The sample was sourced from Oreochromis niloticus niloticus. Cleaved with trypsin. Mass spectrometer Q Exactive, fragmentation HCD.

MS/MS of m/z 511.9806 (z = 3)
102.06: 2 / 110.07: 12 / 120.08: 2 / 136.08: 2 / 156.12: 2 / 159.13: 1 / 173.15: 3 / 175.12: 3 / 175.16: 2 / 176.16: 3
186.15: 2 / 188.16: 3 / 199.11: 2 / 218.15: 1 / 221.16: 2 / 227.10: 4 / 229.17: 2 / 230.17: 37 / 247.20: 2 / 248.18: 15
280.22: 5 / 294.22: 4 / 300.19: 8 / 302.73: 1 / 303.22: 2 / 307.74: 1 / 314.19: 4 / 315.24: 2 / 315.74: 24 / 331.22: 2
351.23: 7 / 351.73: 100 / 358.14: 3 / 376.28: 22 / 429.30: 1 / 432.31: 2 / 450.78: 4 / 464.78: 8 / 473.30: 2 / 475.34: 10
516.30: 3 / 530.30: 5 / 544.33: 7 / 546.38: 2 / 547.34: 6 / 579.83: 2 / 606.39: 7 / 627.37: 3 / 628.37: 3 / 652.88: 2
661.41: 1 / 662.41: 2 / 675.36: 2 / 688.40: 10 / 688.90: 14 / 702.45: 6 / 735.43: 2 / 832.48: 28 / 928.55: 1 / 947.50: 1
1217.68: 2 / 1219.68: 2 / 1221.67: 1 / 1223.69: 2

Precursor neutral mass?
It comes to 1532.920 Da, via (m/z − 1.00728) × 3.

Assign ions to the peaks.
b2^2 (351.73); intact tag (230.17); y5 (832.48); y1 (376.28); y2 (475.34); b4^2 (464.78); y3 (606.39); b2 (702.45); b5^2 (530.30); int(PE) (227.10); b1^2 (294.22); int(PEM) (358.14); E immonium (102.06); b6^2 (579.83); y4 (735.43); int(PE-CO) (199.11); b4 (928.55); y6 (947.50)

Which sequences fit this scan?
(tmt)-K(tmt)DPEMVK(tmt)
Probability: 99%

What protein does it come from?
Alanine--tRNA ligase (AARS1, A0A669C6C7), residues 374 to 380.